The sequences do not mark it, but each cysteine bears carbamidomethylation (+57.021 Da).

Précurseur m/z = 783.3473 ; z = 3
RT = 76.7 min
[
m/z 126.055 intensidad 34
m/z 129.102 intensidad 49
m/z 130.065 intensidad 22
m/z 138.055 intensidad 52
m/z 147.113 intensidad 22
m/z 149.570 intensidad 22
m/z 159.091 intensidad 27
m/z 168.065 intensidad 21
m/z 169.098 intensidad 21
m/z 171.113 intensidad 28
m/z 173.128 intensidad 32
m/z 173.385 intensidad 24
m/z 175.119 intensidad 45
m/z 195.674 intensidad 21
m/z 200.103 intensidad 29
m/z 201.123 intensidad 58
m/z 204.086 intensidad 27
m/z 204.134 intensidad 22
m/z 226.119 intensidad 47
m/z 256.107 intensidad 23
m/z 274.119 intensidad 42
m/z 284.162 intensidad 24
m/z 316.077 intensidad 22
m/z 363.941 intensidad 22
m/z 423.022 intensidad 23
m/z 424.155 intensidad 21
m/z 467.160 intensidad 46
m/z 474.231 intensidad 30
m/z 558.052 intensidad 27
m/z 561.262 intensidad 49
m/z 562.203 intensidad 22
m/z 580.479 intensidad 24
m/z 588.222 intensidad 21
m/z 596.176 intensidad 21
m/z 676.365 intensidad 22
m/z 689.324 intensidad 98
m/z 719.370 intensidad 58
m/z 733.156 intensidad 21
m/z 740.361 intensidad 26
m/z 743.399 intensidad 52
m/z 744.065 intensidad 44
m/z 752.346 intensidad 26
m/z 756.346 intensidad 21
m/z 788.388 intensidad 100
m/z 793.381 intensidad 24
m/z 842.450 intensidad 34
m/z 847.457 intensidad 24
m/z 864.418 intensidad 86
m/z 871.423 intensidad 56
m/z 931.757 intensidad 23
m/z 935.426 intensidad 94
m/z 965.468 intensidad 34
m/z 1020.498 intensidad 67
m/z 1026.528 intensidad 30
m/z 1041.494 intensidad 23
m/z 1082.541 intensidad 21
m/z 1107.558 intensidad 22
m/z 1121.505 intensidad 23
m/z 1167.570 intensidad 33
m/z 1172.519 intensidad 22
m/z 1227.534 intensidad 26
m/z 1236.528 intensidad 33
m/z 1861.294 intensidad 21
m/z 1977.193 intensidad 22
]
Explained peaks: 159.091 Imm-W, 171.113 b(2), 175.119 y(1), 200.103 int GAA, 474.231 b(10)-H2O++, 561.262 y(4), 689.324 y(5), 788.388 y(6), 793.381 b(8), 864.418 b(9), 871.423 y(7)-CH4SO, 935.426 y(7), 965.468 b(10), 1121.505 y(8), 1227.534 b(12), 1236.528 y(9)
Best hit: IGEVHEGAATM(ox)DWM(ox)VQEQER
Match confidence: very strong, 99%
Elemental formula: C97H150N28O36S2
Calculated monoisotopic mass: 2347.0209 Da
Error: -0.4 ppm
Explained intensity: 35%
Bond coverage: 11 of 19
Observed mass: 2347.020 Da
Residues whose order the peaks leave open: I1-G2, E3-A8, E17-E19

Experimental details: The sample: organism: human gut microbiota; material: fecal microbes (stool). Cleavage enzyme: trypsin. Instrument = Orbitrap Fusion; fragmentation = HCD.